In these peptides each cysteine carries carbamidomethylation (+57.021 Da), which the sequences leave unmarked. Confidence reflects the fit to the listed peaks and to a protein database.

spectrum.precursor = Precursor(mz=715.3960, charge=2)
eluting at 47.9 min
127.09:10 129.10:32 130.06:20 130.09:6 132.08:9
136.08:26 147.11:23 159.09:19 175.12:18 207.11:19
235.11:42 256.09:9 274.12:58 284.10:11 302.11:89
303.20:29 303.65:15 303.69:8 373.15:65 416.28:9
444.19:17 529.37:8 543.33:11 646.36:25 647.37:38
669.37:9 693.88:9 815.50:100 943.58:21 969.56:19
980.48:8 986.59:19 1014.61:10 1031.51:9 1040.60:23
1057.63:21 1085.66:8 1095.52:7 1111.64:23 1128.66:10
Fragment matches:
- y1, 147.11
- y3, 303.20
- y4, 416.28
- y5, 529.37
- y8, 815.50
- y9, 986.59
- y10, 1057.63
- y11, 1128.66
- b2, 302.11
- b3, 373.15
- b4, 444.19
- y1-H2O, 129.10
- y1-NH3, 130.09
- y9-NH3, 969.56
- y10-NH3, 1040.60
- y11-NH3, 1111.64
- b2-H2O, 284.10
- a2, 274.12
- immonium W, 159.09
Peptide: DWAAK[+43.0058]GTQLLGVK
Probability correct: 90%
Not ruled out: nothing close
Modifications: carbamylation on K5
Monoisotopic mass: 1428.7725 Da
Precursor mass error: +3.4 ppm
Precursor neutral mass: 1428.777 Da

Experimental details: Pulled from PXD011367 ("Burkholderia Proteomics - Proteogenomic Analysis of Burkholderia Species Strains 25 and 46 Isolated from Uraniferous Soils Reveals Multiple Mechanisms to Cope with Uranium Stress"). The sample was prepared from Burkholderia sp. H5.7(2011). The sample: strain: SRS-46; genome: SAMN08567954; material: cells; treatment: uranyl nitrate; dose: 1000 µM uranium; time: 1 day; medium: 4 M medium with 0.04% yeast extract. Proteins were proteolysed with trypsin. The data come from Q Exactive.